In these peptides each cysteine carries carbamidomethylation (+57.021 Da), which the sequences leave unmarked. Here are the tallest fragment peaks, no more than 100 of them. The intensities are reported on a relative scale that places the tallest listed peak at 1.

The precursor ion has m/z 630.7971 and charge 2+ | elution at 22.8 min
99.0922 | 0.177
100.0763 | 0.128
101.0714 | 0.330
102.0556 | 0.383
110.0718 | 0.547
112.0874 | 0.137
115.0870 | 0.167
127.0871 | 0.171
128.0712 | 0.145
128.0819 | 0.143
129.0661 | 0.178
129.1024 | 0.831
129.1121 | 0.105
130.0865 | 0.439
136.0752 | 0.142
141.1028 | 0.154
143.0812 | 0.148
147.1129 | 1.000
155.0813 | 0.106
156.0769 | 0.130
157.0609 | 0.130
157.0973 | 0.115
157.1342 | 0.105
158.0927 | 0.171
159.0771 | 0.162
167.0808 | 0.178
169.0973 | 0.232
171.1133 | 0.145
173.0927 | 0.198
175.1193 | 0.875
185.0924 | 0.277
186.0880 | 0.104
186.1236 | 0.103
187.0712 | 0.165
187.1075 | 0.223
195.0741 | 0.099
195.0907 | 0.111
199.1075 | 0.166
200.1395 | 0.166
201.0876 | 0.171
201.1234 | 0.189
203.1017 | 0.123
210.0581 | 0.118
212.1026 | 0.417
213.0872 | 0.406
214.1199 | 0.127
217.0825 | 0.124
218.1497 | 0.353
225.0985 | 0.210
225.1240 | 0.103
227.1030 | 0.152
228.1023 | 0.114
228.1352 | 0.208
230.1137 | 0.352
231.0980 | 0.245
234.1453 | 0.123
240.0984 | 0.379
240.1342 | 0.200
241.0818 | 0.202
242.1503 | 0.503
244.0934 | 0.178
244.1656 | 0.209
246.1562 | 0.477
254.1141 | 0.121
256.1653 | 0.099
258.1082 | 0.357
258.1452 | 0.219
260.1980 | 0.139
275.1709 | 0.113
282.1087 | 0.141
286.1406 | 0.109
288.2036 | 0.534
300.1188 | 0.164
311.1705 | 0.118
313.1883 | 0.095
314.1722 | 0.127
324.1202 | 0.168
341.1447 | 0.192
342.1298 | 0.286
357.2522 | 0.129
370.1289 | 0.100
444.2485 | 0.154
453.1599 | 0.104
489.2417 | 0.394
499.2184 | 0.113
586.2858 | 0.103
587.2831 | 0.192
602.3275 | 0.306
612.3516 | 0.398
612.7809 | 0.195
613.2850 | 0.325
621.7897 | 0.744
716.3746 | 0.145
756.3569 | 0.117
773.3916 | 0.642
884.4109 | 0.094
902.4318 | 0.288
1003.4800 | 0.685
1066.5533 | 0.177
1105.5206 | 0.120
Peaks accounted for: a1 101.0714 | imm(E) 102.0556 | imm(R-NH3) 112.0874 | imm(R) 129.1121 | y1-NH3 158.0927 | y1 175.1193 | a2 230.1137 | b2-H2O 240.0984 | b2-NH3 241.0818 | y2 246.1562 | b2 258.1082 | b3-H2O 341.1447 | b3-NH3 342.1298 | y4 489.2417 | y5 602.3275 | precursor-H2O++ 621.7897 | y6 716.3746 | y7-NH3 756.3569 | y7 773.3916 | y8 902.4318 | y9 1003.4800
Top candidate: QETEGNINEAR [99%]
Precursor error: +4.3 ppm
Intensity explained: 32%
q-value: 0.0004
Protein: Retinoblastoma-like protein homolog lin-35 (lin-35, G5EDT1)
Residues: 76-86
Species: Caenorhabditis elegans
Neutral mass: 1259.580 Da
Residues whose order the peaks leave open: Q1-E2, N8-E9

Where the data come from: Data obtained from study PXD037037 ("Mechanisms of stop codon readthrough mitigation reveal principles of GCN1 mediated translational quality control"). The study covers Caenorhabditis elegans and Homo sapiens. Digested with trypsin. Recorded with HCD fragmentation (instrument: Q Exactive HF).